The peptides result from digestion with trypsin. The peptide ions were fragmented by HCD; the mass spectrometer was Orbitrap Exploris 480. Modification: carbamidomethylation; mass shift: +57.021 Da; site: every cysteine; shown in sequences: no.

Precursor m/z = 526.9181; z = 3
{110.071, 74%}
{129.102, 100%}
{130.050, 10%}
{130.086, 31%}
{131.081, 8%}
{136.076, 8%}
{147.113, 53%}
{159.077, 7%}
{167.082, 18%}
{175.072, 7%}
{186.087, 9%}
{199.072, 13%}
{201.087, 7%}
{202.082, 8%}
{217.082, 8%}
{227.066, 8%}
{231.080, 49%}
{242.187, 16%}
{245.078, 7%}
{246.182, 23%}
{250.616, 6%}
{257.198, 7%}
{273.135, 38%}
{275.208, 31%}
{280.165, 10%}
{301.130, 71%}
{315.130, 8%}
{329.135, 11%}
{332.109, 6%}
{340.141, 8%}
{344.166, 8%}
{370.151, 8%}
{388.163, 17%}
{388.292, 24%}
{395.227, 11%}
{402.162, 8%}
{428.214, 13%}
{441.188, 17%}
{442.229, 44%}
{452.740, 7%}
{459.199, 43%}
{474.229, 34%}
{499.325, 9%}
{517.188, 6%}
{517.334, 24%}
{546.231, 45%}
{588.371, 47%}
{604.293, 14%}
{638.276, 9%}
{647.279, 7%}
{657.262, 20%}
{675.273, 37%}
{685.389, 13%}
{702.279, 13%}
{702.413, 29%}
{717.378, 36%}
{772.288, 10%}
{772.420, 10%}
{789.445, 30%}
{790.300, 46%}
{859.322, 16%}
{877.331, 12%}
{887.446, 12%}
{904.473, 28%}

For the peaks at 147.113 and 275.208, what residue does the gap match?
A gap of 128.095 fits lysine (K), residue mass 128.095.

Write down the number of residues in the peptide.
Residue count: 14.

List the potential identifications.
* HYSASEDSNAEIKK [0.99]

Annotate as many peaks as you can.
| m/z | ion |
|---|---|
| 110.071 | imm H |
| 129.102 | y_1-H2O |
| 130.086 | y_1-NH3 |
| 131.081 | internal-SA-CO |
| 136.076 | imm Y |
| 147.113 | y_1 |
| 159.077 | internal-SA |
| 186.087 | internal-NA |
| 199.072 | internal-SE-H2O |
| 201.087 | internal-AE |
| 202.082 | internal-SN |
| 217.082 | internal-SE |
| 227.066 | internal-ED-H2O |
| 242.187 | internal-IK |
| 245.078 | internal-ED |
| 257.198 | y_2-H2O |
| 273.135 | a_2 |
| 275.208 | y_2 |
| 301.130 | b_2 |
| 315.130 | internal-NAE |
| 329.135 | b_6-H2O^2+ |
| 332.109 | internal-SED |
| 370.151 | b_3-H2O |
| 388.163 | b_3 |
| 388.292 | y_3 |
| 395.227 | y_7^2+ |
| 402.162 | internal-SNAE |
| 428.214 | internal-NAEI |
| 441.188 | b_4-H2O |
| 452.740 | y_8^2+ |
| 459.199 | b_4 |
| 499.325 | y_4-H2O |
| 517.334 | y_4 |
| 546.231 | b_5 |
| 588.371 | y_5 |
| 647.279 | a_6 |
| 657.262 | b_6-H2O |
| 675.273 | b_6 |
| 685.389 | y_6-NH3 |
| 702.413 | y_6 |
| 772.288 | b_7-H2O |
| 772.420 | y_7-NH3 |
| 789.445 | y_7 |
| 790.300 | b_7 |
| 859.322 | b_8-H2O |
| 877.331 | b_8 |
| 887.446 | y_8-NH3 |
| 904.473 | y_8 |

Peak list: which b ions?
b2, b3, b4, b5, b6, b7 and b8.

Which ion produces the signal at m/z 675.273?
The identity of the m/z 675.273 peak is b_6: the first 6 residues (HYSASE), charge 1+.